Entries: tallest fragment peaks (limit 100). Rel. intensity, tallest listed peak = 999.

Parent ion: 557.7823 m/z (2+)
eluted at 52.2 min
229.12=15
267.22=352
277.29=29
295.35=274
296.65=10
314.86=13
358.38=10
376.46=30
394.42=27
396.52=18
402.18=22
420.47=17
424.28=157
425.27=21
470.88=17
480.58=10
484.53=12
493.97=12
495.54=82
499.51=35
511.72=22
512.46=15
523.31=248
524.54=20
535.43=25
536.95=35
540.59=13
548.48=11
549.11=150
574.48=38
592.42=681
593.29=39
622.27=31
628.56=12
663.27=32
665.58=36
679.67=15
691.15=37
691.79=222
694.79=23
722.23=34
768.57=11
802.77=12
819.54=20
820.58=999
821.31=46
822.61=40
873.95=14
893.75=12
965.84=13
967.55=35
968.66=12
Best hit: FFEVPTGW(kyn)K - strong, 85%
Chemical formula: C55H75N11O14; Error: +0.5 ppm; Matched intensity: 82%; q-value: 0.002; Observed mass: 1113.550 Da
Matched peaks: {"y7+": 820.58, "y5+": 592.42, "a2+": 267.22, "b2+": 295.35, "b4+": 523.31, "y6+": 691.79, "b3+": 424.28, "parent-H2O++": 549.11, "y4+": 495.54, "y5+ isotope": 593.29, "y5-H2O+": 574.48, "y8+": 967.55, "y3-H2O+": 376.46, "b2-H2O+": 277.29, "y3+": 394.42, "b3+ isotope": 425.27}

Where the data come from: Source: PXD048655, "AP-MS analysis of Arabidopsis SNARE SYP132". In terms of species, the sample is from Arabidopsis thaliana. Plasma membrane fractions; GFP-trap co-immunoprecipitation; FASP tryptic digestion; nanoLC on a 50 cm C18 PepMap column with a 135 min gradient; Orbitrap Elite positive mode, top-3 CID/HCD data-dependent MS2. Sample conditions: material: plasma membrane fraction, GFP-trap co-immunoprecipitate. Protease for the digest: trypsin. Precursors were fragmented using CID; instrument: LTQ Orbitrap Elite. Fragment masses are of low resolution, good to about 0.5 m/z.